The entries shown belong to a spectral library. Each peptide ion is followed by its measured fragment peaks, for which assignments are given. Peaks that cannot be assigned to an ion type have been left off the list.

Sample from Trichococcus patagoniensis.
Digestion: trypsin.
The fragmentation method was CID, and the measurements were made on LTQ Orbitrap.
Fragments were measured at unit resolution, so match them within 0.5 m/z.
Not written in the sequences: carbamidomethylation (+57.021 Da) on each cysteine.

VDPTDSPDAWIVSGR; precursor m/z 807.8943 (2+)
531.4	31	y5
700.7	999	y13²⁺
770.4	91	y7-H2O
788.4	45	y7
1000.8	208	y9
1001.6	53	y9+i
1087.6	227	y10
Confidence: 99%

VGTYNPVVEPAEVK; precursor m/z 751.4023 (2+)
246.1	48	y2
375.1	101	y3
403.2	62	b4-H2O
518.0	440	b5-NH3
535.2	218	b5
542.9	454	y5
615.1	38	b6-NH3
672.4	368	y6
731.3	98	b7
742.4	615	parent-H2O²⁺
830.5	40	b8
967.7	999	y9
968.5	390	y9+i
1081.3	523	y10
1256.6	41	b12
Confidence: 99%

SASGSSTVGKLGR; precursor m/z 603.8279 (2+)
228.0	27	b3-H2O
232.2	67	y2
345.3	156	y3
372.1	31	b5-H2O
459.1	30	b6-H2O
473.3	44	y4
481.4	286	y10²⁺
516.0	188	y11-H2O²⁺
524.7	999	y11²⁺
530.3	444	y5
531.4	89	y5+i
560.0	182	b7-H2O or y12²⁺
594.7	756	parent-H2O²⁺
629.4	171	y6
630.5	54	y6+i
716.2	26	b9-H2O
730.3	199	y7
731.4	58	y7+i
799.4	26	y8-H2O
817.4	183	y8
818.3	61	y8+i
904.5	70	y9
961.5	119	y10
962.5	66	y10+i
975.6	89	b11
1032.4	41	b12
1033.4	22	b12+i
1048.5	133	y11
1049.5	60	y11+i
Confidence: 99%

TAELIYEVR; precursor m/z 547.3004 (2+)
173.0	101	b2
175.1	105	y1
528.0	999	b5
566.4	714	y4
679.4	743	y5
792.4	261	y6
Confidence: 98%